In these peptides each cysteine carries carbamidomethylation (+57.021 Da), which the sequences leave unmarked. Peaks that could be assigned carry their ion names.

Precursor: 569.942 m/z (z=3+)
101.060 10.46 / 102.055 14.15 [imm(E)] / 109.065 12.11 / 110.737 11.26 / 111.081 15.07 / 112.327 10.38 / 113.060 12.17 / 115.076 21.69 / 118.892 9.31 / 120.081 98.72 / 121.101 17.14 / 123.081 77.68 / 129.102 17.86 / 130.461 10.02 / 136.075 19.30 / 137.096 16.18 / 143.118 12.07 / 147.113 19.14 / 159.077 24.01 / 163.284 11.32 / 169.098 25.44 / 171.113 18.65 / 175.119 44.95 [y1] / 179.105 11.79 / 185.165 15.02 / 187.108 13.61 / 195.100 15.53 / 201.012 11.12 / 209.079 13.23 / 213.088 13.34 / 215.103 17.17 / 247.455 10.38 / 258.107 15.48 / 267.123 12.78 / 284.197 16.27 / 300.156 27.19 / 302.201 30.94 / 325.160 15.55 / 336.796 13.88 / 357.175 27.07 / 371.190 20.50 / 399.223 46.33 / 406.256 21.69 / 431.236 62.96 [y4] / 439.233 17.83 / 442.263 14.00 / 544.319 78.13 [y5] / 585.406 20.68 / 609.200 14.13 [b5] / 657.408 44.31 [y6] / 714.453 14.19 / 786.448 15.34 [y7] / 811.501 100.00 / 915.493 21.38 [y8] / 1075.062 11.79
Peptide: TM[Oxidation]AECLAEELINAAR
Match probability: 0.99
Runners-up: n/a
Mods: oxidation on M2 | Chemical formula: C69H118N20O26S2 | Taxon: Phaeodactylum tricornutum | Order not fixed by the main ion series: T1-C5, L6-A7, N12-A14

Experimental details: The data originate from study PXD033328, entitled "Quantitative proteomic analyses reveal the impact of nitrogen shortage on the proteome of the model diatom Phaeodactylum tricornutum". In terms of species, the sample is from Phaeodactylum tricornutum. Conditions of this sample: strain: Pt1 CCMP2561; material: cells; time: 7 days. Digestion protease: trypsin. Fragmentation: HCD; instrument: Q Exactive HF.